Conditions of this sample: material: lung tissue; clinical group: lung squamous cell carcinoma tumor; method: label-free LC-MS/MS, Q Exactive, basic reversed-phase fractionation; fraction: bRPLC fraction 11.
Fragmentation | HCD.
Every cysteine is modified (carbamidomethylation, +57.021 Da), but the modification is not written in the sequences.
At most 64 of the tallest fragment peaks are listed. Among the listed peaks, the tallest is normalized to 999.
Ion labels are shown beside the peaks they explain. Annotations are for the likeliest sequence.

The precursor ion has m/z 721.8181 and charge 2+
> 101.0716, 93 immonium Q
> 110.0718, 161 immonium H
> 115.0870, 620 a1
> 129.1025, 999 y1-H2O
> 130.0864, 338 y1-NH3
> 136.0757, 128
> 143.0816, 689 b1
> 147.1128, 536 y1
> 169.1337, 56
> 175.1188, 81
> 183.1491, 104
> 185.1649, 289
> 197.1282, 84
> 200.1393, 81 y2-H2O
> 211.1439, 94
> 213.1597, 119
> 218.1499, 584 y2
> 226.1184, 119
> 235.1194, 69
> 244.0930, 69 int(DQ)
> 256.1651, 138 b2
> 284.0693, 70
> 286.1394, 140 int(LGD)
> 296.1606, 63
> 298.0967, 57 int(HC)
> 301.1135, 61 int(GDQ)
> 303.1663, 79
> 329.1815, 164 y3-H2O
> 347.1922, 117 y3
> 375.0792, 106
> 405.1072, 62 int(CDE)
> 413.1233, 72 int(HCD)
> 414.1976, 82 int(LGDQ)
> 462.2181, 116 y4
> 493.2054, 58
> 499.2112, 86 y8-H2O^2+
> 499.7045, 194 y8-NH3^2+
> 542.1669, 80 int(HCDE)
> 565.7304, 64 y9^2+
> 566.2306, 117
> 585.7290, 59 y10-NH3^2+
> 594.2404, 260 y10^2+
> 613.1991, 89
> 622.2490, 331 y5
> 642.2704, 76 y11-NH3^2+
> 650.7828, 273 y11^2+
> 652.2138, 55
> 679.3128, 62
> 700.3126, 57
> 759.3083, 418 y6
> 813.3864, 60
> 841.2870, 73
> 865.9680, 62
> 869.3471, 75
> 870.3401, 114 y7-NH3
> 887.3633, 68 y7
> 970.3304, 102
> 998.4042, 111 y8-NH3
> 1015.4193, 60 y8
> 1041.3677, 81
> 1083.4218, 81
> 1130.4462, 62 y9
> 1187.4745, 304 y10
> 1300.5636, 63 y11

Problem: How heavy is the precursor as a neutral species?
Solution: 1441.622 Da = 2 × (m/z − 1.00728).

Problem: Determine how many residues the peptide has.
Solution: It has 12 residues.

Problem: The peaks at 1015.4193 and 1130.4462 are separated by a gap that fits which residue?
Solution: Difference 115.0269, in line with aspartate (D) (residue mass 115.0269).

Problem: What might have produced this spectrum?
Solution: {"[+43.0058]-VLGDQQHCDEAK": "confident"}

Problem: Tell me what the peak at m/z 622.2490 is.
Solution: At m/z 622.2490 the ion is y5, which denotes the last 5 residues (CDEAK), charge 1+.